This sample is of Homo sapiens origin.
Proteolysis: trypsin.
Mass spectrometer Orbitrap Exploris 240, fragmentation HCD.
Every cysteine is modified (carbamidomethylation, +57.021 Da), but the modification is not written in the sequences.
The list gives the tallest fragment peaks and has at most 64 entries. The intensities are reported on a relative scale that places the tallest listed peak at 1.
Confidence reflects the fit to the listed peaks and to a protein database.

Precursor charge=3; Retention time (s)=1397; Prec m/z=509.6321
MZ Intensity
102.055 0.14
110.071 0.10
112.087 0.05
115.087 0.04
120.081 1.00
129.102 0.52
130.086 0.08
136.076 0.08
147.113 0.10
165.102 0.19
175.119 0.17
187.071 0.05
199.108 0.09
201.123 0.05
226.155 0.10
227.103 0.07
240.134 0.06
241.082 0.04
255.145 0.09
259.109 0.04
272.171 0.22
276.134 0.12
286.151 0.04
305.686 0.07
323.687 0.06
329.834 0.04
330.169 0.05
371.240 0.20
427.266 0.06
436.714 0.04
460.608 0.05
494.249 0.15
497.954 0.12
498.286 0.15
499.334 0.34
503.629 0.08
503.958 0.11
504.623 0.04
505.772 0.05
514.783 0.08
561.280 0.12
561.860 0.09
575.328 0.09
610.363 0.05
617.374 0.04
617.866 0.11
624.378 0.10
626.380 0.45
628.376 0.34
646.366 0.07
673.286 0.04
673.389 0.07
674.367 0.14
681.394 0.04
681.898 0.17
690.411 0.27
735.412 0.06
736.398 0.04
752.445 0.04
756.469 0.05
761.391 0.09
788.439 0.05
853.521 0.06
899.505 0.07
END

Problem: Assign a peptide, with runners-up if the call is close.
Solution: FQERLPKEKVPR (confidence 99%)

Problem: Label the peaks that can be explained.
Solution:
mz,ion
102.055,imm(E)
112.087,imm(R-NH3)
120.081,imm(F)
175.119,y1
226.155,int. PK
255.145,y2-NH3
259.109,b2-NH3
272.171,y2
276.134,b2
286.151,int. ER
305.686,y5-H2O^2
371.240,y3
427.266,y7^2
460.608,y11^3
499.334,y4
503.629,p-H2O^3
503.958,p-NH3^3
505.772,b8-H2O^2
514.783,b8^2
561.280,b4
561.860,y9^2
610.363,y5-H2O
617.374,y10-H2O^2
617.866,y10-NH3^2
626.380,y10^2
628.376,y5
646.366,a5
674.367,b5
681.394,y11-H2O^2
681.898,y11-NH3^2
690.411,y11^2
756.469,y6
853.521,y7
899.505,b7